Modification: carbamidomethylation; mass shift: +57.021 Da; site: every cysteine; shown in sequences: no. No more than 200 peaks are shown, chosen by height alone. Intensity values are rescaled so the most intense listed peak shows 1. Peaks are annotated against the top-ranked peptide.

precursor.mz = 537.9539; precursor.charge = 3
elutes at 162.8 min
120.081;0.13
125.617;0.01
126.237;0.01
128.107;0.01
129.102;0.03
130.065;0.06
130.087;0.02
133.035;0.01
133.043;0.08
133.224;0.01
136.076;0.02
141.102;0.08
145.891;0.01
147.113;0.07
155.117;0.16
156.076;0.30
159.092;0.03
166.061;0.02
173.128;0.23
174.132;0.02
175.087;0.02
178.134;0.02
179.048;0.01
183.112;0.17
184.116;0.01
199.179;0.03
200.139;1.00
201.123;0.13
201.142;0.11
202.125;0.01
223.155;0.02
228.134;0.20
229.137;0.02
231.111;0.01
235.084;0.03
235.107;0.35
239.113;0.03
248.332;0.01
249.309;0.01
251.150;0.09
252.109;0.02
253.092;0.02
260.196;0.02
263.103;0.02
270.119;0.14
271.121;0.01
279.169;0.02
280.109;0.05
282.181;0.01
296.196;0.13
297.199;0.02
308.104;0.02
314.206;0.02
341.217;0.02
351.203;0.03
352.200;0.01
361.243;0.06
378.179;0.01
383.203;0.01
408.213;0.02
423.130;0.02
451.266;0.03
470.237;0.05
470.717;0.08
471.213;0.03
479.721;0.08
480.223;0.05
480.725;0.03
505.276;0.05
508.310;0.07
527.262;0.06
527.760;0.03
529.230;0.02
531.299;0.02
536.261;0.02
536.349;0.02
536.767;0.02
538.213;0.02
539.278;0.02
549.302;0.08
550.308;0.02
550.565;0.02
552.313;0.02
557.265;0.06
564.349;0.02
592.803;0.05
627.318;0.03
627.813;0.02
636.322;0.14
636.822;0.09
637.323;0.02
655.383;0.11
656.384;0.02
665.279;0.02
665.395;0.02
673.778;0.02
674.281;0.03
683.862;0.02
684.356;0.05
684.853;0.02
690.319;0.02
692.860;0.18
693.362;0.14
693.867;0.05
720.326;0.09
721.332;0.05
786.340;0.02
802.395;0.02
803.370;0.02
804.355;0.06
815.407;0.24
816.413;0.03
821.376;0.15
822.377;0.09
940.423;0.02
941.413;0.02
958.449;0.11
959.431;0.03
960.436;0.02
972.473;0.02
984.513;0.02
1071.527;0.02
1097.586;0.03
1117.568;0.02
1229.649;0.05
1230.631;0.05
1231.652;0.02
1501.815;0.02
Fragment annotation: 200.14: a2; 156.08: y1; 173.13: int(LS-CO); 228.13: b2; 692.86: y12 2+; 183.11: int(LS-H2O); 821.38: y7; 270.12: y2; 693.36: y12 2+ 13C; 636.32: y11 2+; 296.20: int(ILS-H2O); 201.12: int(LS); 201.14: a2 13C; 958.45: y8; 822.38: y7 13C; 720.33: y6; 251.15: int(LH); 636.82: y11 2+ 13C; 479.72: y8 2+; 470.72: y8-H2O 2+; 557.27: y5; 804.36: y7-NH3; 527.26: y9-H2O 2+; 684.36: y12-NH3 2+; 721.33: y6 13C; 693.87: y12 2+ 13C2; 470.24: y4; 592.80: y10 2+; 1229.65: b11; 480.22: y8 2+ 13C; 239.11: int(HT); 627.32: y11-H2O 2+; 451.27: int(SILH); 480.73: y8 2+ 13C2; 527.76: y9-H2O 2+ 13C; 536.77: y9 2+ 13C; 253.09: y2-NH3; 803.37: y7-H2O; 1071.53: y9; 940.42: y8-H2O; 941.41: y8-NH3; 229.14: b2 13C; 536.26: y9 2+; 637.32: y11 2+ 13C2; 174.13: int(LS-CO) 13C; 223.16: int(LH-CO); 136.08: immonium Y; 314.21: int(ILS); 683.86: y12-H2O 2+; 297.20: int(ILS-H2O) 13C; 252.11: y2-H2O; 684.85: y12-NH3 2+ 13C; 341.22: b3; 271.12: y2 13C; 383.20: y3; 202.13: int(LS) 13C; 184.12: int(LS-H2O) 13C
Rank 1: NILSILHTYSSLNH
Probability: 99%
Close rivals: none in contention
Error: -1.1 ppm; Explained intensity: 64%; Cleavages seen: 12 of 13; Protein match: FAST kinase domain-containing protein 2, mitochondrial (FASTKD2, Q9NYY8); Position in protein: 455-468; Organism: Homo sapiens; Neutral mass: 1610.840 Da

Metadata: This one is from Homo sapiens. Method development for a DNA pull-down combined with on-bead digestion and dimethyl labeling or label-free LC-MS/MS quantification to identify transcription factors binding specific DNA motifs. Pull-down conditions (digestion, detergent, extract and DNA amounts) are optimised with an SP1 motif, then applied to GATA1, RUNX1 and SP1 motifs in K562 cells, primary foreskin fibroblasts and PBMCs, alongside deep nuclear proteomes of K562 and PBMCs. Fragmentation | HCD.